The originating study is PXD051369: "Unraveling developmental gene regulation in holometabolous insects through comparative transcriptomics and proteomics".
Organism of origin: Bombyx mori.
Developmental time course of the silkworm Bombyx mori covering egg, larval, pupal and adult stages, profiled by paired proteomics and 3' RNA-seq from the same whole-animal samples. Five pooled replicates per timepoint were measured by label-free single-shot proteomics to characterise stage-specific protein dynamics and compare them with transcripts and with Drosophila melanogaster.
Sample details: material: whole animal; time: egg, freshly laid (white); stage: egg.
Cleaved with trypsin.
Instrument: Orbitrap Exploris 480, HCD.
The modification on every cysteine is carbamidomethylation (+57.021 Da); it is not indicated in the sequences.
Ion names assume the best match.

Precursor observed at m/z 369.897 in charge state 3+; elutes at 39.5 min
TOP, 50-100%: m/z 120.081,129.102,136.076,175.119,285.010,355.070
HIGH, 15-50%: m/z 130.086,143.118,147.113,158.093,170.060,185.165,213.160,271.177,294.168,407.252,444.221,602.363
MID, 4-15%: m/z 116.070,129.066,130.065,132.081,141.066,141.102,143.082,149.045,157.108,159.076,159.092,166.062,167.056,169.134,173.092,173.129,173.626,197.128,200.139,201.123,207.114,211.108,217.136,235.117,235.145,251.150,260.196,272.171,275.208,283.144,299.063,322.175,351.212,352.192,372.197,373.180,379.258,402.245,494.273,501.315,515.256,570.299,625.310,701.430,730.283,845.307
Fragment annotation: {"175.119": "y1 +R", "402.245": "y3 +NI", "501.315": "y4 +V", "602.363": "y5 +T", "701.430": "y6 +V", "294.168": "b2 +RH", "407.252": "b3 +I", "157.108": "y1-H2O", "158.093": "y1-NH3", "271.177": "y2-NH3", "379.258": "a3"}
Peptide: RHIVTVNIR [near certain]
Mods: none; Formula: C48H86N18O12; Intensity explained: 24%; Bonds covered: 6 of 8; Precursor neutral mass: 1106.669 Da; Residues the ladder does not order: R1-H2, N7-I8